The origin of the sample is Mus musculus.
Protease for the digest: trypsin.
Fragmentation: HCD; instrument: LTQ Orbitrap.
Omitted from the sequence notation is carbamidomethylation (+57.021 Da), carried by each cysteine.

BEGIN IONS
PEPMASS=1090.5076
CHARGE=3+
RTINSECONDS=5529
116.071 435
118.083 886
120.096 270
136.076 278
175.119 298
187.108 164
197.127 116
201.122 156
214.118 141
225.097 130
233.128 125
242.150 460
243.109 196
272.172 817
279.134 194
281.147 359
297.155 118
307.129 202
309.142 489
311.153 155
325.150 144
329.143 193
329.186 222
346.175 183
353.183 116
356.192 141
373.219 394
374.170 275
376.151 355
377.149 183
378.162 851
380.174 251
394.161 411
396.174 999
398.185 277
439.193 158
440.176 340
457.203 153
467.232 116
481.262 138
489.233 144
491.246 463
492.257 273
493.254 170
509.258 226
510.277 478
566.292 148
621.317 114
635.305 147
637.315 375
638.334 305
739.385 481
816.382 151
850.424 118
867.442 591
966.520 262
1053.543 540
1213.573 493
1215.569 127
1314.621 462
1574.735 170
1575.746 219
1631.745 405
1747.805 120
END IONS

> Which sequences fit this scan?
{"(+32.06)-DYSLQIQNVDVTDDGPYTCSVQTQHTPR": 0.90}

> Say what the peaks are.
120.096 = a1+, 136.076 = imm. Y, 175.119 = y1+, 187.108 = int(SV), 201.122 = int(SL), 214.118 = int(NV), 242.150 = int(LQ), 243.109 = int(QN), 272.172 = y2+, 311.153 = b2+, 329.143 = int(NVD), 356.192 = y3-NH3+, 373.219 = y3+, 380.174 = b3-H2O+, 398.185 = b3+, 457.203 = int(QNVD), 493.254 = b4-H2O+, 510.277 = y4+, 621.317 = b5-H2O+, 638.334 = y5+, 739.385 = y6+, 816.382 = y14++, 850.424 = y7-NH3+, 867.442 = y7+, 1053.543 = y9+, 1213.573 = y10+, 1314.621 = y11+, 1574.735 = y13+, 1575.746 = y13+ isotope, 1631.745 = y14+

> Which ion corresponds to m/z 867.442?
m/z 867.442 is labelled y7+, which refers to the last 7 residues (QTQHTPR), charge 1+.

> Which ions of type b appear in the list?
b2 and b3.

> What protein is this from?
Neuronal growth regulator 1 (Negr1, Q80Z24), residues 94 to 121.

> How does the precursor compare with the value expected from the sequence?
The m/z calculates to 1090.5154, so the error is -7.2 ppm.